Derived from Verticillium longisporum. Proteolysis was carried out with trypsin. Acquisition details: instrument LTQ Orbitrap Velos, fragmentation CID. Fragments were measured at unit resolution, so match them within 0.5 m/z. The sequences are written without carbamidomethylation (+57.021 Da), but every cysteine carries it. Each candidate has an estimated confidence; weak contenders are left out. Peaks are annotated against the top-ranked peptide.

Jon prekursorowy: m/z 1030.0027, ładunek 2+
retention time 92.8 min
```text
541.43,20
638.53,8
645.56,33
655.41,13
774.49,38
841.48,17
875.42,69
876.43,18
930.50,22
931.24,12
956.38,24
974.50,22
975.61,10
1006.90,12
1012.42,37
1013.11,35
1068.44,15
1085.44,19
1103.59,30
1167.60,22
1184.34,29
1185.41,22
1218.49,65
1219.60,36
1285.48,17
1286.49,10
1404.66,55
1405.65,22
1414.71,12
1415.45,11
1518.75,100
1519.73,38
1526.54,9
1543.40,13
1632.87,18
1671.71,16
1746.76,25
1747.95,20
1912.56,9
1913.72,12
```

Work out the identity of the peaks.
b5 = 541.43; y5 = 645.56; b6 = 655.41; y6 = 774.49; b7 = 841.48; y7 = 875.42; y7 M+1 = 876.43; y15++ = 930.50; b8 = 956.38; y8 = 974.50; y8 M+1 = 975.61; b9-NH3 = 1068.44; b9 = 1085.44; y9 = 1103.59; b10-NH3 = 1167.60; b10 = 1184.34; b10 M+1 = 1185.41; y10 = 1218.49; y10 M+1 = 1219.60; b11 = 1285.48; b11 M+1 = 1286.49; y11 = 1404.66; y11 M+1 = 1405.65; b12 = 1414.71; y12 = 1518.75; y12 M+1 = 1519.73; b13-NH3 = 1526.54; b14 = 1671.71; y14 = 1746.76; y14 M+1 = 1747.95

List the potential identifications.
  AQIDINWDEVTEEQLQK, probability 0.99